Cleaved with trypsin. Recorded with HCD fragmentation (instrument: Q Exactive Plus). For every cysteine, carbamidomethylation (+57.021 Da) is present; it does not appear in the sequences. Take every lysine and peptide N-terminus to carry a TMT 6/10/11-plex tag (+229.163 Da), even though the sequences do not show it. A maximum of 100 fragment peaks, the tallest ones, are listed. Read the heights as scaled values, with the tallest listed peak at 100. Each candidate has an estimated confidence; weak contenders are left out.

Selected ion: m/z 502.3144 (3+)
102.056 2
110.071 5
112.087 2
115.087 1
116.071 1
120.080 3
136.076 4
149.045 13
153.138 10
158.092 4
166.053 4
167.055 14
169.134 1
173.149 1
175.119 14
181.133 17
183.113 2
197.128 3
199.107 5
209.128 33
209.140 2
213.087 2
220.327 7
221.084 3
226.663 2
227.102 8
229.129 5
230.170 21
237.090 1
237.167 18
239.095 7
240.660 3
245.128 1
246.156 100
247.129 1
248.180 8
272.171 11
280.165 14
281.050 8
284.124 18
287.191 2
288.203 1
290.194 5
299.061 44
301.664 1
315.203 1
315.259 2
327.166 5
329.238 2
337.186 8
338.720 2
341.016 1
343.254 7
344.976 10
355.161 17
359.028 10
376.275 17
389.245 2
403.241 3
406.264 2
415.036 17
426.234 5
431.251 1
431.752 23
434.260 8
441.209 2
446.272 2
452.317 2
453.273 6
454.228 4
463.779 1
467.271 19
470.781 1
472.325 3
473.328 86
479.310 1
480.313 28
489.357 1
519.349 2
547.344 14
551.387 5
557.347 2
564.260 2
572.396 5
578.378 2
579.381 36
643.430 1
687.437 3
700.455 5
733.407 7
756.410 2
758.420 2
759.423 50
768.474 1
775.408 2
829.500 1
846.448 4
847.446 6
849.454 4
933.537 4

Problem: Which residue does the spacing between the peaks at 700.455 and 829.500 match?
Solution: Subtraction gives 129.045, which matches the residue mass of glutamate (E) (129.043).

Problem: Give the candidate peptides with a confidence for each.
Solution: IHVPEGAVPK (firm, 99%)

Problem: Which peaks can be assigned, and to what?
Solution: y1 = 376.28, y2 = 473.33, y2²⁺ = 237.17, y3 = 572.40, y4 = 643.43, y5 = 700.46, y6 = 829.50, y7²⁺ = 463.78, b1 = 343.25, b2 = 480.31, b2²⁺ = 240.66, b3 = 579.38, b3²⁺ = 290.19, b4²⁺ = 338.72, b5²⁺ = 403.24, b6²⁺ = 431.75, b7 = 933.54, b7²⁺ = 467.27, a1 = 315.26, a2 = 452.32, a3 = 551.39, internal-PEG = 284.12, internal-PEGA = 355.16, internal-PEGAV = 454.23, imm E = 102.06, imm H = 110.07, intact tag = 230.17

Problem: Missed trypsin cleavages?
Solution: None present.

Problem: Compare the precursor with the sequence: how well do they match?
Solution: Referenced to the computed m/z of 502.3132, the error is +2.3 ppm.